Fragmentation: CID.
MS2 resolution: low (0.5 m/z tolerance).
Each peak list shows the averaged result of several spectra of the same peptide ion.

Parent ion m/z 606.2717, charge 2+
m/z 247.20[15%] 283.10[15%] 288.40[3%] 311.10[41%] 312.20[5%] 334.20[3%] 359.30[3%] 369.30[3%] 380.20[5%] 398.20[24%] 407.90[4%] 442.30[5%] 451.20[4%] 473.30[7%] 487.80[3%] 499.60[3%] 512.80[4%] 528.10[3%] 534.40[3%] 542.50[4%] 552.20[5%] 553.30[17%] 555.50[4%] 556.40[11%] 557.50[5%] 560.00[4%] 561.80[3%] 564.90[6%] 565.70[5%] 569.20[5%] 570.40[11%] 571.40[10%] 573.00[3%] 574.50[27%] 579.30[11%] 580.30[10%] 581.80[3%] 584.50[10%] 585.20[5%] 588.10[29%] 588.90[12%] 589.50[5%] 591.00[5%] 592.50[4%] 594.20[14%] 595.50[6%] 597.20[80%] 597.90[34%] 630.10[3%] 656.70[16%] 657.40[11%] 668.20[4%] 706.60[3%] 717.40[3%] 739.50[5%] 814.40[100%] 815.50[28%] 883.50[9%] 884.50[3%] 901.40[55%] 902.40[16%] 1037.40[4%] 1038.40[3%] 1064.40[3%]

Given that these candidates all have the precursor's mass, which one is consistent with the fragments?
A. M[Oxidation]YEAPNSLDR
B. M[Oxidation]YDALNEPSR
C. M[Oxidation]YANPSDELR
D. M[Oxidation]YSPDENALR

D (M[Oxidation]YSPDENALR).

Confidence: high
Matched peaks: 283.10: a2, 311.10: b2, 380.20: b3-H2O, 398.20: b3, 451.20: y8^2, 473.30: y4, 585.20: y5-NH3, 597.20: precursor-H2O^2, 717.40: y6, 814.40: y7, 815.50: y7 M+1, 883.50: y8-H2O, 901.40: y8, 902.40: y8 M+1, 1037.40: b9, 1038.40: b9 M+1, 1064.40: y9